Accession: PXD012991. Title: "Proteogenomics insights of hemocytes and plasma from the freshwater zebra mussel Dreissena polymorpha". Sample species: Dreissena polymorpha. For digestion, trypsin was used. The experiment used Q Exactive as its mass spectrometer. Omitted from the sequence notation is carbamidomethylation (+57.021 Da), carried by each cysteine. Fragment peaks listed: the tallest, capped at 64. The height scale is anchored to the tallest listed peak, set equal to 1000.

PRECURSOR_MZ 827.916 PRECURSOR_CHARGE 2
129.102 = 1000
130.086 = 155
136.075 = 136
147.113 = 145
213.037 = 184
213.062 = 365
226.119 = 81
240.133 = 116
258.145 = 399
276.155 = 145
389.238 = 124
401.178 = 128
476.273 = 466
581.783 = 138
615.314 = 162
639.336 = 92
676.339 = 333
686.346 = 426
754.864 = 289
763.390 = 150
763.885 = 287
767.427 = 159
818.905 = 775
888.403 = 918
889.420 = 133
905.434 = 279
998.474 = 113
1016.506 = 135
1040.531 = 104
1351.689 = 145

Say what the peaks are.
129.102 -> y1-H2O, 130.086 -> y1-NH3, 136.075 -> imm Y, 147.113 -> y1, 258.145 -> y2-H2O, 276.155 -> y2, 389.238 -> y3, 401.178 -> b3, 476.273 -> y4, 581.783 -> b10-NH3++, 615.314 -> b5, 639.336 -> y5, 676.339 -> y12-H2O++, 686.346 -> b6, 754.864 -> b13++, 763.390 -> y13++, 767.427 -> y6, 818.905 -> precursor-H2O++, 888.403 -> b8, 998.474 -> b9-H2O, 1016.506 -> b9, 1040.531 -> y9, 1351.689 -> y12-H2O

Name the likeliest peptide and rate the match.
ERDTLASDKYSLEK (prob. 0.99)

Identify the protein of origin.
Myosin motor domain-containing protein (DPMN_000729, A0A9D4MHX9), residues 1780 to 1793.

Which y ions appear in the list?
y1, y2, y3, y4, y5, y6, y9 and y13.